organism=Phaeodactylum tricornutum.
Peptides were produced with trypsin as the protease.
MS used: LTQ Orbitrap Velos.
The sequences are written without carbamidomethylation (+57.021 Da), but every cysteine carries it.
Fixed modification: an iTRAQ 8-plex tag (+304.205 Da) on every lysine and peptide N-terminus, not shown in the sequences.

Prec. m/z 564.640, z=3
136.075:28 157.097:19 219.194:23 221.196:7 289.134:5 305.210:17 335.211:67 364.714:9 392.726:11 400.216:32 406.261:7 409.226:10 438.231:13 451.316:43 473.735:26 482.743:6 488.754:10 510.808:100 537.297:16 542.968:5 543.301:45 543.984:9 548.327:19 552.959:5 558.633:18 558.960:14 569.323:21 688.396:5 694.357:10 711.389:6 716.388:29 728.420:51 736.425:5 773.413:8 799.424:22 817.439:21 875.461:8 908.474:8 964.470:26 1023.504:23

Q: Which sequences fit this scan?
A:
1. TYFTM[+15.9949]YNK (almost certain, 99%)

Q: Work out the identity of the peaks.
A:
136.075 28 imm Y
157.097 19 ?
219.194 23 ?
221.196 7 ?
289.134 5 ?
305.210 17 intact tag
335.211 67 ?
364.714 9 y3++
392.726 11 ?
400.216 32 ?
406.261 7 b1+
409.226 10 ?
438.231 13 y4++
451.316 43 y1+
473.735 26 ?
482.743 6 ?
488.754 10 y5++
510.808 100 ?
537.297 16 ?
542.968 5 ?
543.301 45 p-CH4SO+++
543.984 9 ?
548.327 19 y2-NH3+
552.959 5 ?
558.633 18 p-H2O+++
558.960 14 p-NH3+++
569.323 21 b2+
688.396 5 a3+
694.357 10 ?
711.389 6 y3-NH3+
716.388 29 b3+
728.420 51 y3+
736.425 5 ?
773.413 8 ?
799.424 22 b4-H2O+
817.439 21 b4+
875.461 8 y4+
908.474 8 ?
964.470 26 b5+
1023.504 23 ?

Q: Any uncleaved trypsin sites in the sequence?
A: There are none.